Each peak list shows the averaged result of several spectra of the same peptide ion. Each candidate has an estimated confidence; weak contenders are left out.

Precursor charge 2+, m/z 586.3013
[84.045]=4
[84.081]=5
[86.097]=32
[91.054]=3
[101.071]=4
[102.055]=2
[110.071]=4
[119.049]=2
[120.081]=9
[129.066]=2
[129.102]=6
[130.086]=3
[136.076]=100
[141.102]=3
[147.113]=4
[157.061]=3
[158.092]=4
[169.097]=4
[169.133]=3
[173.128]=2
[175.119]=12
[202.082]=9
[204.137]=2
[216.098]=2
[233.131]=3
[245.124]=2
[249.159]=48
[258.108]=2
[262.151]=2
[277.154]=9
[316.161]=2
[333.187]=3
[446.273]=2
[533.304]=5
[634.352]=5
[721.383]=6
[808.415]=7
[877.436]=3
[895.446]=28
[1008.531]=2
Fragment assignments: 175.119 [y1 +R] | 262.151 [y2 +S] | 333.187 [y3 +A] | 446.273 [y4 +L] | 533.304 [y5 +S] | 634.352 [y6 +T] | 721.383 [y7 +S] | 808.415 [y8 +S] | 895.446 [y9 +S] | 1008.531 [y10 +L] | 277.154 [b2 +YL] | 158.092 [y1-NH3] | 245.124 [y2-NH3] | 316.161 [y3-NH3] | 877.436 [y9-H2O] | 249.159 [a2] | 86.097 [imm. L/I] | 136.076 [imm. Y]
What it could be:
#1 YLSSSTSLASR	99%
Mods: none
Chemical formula: C49H82N14O19
Calculated mass: 1170.5881 Da
Explained intensity: 77%
Bond coverage: 10 of 10

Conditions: Taxon: Escherichia coli. Fragmentation was done with HCD.